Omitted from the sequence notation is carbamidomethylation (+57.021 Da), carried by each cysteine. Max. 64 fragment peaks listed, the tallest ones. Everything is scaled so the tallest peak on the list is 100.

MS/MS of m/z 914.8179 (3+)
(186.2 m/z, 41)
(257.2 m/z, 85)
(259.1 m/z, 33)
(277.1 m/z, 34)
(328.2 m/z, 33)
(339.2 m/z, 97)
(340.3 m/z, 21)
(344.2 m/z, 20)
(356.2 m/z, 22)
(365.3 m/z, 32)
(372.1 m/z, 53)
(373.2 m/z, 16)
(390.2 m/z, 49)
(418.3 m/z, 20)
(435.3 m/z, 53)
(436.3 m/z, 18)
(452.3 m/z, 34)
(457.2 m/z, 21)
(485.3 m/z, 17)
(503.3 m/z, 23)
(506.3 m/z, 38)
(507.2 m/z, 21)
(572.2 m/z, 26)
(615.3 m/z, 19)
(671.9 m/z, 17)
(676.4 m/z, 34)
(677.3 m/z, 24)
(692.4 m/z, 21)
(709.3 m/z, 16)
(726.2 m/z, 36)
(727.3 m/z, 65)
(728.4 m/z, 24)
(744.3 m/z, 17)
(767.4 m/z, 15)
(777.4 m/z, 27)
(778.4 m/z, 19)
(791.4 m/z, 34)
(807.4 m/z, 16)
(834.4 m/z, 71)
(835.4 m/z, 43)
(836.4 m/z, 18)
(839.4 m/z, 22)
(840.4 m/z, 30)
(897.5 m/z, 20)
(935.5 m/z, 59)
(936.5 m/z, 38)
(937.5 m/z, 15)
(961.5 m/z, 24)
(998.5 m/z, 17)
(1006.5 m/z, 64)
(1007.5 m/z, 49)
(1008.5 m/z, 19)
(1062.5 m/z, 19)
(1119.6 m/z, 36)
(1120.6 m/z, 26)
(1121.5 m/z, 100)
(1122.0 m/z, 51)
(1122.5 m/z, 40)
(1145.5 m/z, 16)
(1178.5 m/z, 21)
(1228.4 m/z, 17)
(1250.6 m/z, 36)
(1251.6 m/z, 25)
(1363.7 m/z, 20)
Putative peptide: ANAVPIQIPIGSENEFTGIVDLVAM(ox)K
Probability correct: 0.99
Modifications: oxidation on M25 | Theoretical neutral mass: 2741.4310 Da | Precursor error: +0.3 ppm | Intensity explained: 23% | Cleavages seen: 12 of 25 | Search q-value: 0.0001 | Source protein: Elongation factor G 1 (fusA1, Q118Z3) | Position in protein: 157-182 | Observed mass: 2741.432 Da | Order taken from the database: A1-N2, I6-I8, P9-E13, N14-E15, G18-I19, D21-V23, A24-K26
Peaks accounted for: b(3) (257.2), y(13)^2+ (727.3), b(5)-H2O (435.3), b(2) (186.2), y(7) (791.4), b(7)-H2O (676.4), y(3) (365.3), y(9) (961.5), b(4) (356.2), y(6) (692.4), y(10) (1062.5), y(21)^2+ (1145.5), b(8) (807.4), b(15)^2+ (767.4)

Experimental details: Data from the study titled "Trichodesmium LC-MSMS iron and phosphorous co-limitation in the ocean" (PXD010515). Biological source: Trichodesmium erythraeum IMS101. Experimental condition: strain: IMS101. The proteins were cleaved with trypsin. The peptides were measured on Orbitrap Fusion. Low-resolution MS/MS; allow 0.5 m/z on fragment masses.